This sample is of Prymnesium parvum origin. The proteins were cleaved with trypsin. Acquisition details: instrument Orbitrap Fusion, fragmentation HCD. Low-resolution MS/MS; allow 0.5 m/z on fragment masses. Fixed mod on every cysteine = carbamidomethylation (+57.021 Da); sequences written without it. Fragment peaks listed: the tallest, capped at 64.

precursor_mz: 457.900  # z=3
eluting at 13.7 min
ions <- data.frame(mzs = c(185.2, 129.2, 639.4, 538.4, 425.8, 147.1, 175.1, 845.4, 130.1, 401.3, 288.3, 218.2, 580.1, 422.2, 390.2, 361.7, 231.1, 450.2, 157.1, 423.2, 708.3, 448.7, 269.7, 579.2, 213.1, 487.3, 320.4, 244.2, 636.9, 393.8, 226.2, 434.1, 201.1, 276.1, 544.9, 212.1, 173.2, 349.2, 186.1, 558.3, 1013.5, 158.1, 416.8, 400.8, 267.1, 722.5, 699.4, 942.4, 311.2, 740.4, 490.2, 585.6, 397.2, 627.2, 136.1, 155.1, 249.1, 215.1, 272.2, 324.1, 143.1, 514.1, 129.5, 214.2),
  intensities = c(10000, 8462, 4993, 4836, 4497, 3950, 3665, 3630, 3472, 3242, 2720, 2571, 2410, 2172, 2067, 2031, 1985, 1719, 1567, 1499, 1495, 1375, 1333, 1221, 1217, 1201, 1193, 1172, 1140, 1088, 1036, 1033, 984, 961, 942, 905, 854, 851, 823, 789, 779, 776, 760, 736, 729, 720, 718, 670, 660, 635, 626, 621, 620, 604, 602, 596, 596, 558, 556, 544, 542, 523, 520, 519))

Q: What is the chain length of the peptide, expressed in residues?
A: 12 amino acid residues.

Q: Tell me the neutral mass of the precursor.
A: 1370.678 Da, which is the difference m/z − 1.00728 multiplied by 3.

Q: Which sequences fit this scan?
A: VIADKHEETMAK
ID confidence: very high, 99%
Alternative assignments: none

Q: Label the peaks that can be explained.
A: 129.2 is y1-H2O, 147.1 is y1, 175.1 is y3++, 185.2 is a2, 201.1 is y2-NH3, 213.1 is b2, 218.2 is y2, 349.2 is y3, 397.2 is b7++, 450.2 is y4, 487.3 is y8++, 544.9 is y9++, 579.2 is y5, 580.1 is y10++, 636.9 is y11++, 708.3 is y6, 845.4 is y7

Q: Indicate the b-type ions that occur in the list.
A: b2 and b7.

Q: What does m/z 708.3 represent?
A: Assignment for m/z 708.3: y6, i.e. the last 6 residues (EETMAK), charge 1+.

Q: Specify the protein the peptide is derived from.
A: 26S proteasome regulatory subunit RPN2 C-terminal domain-containing protein (AB1Y20_019480, A0AB34JV60), residues 736 to 747.

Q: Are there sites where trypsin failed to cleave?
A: 1 missed, following K5.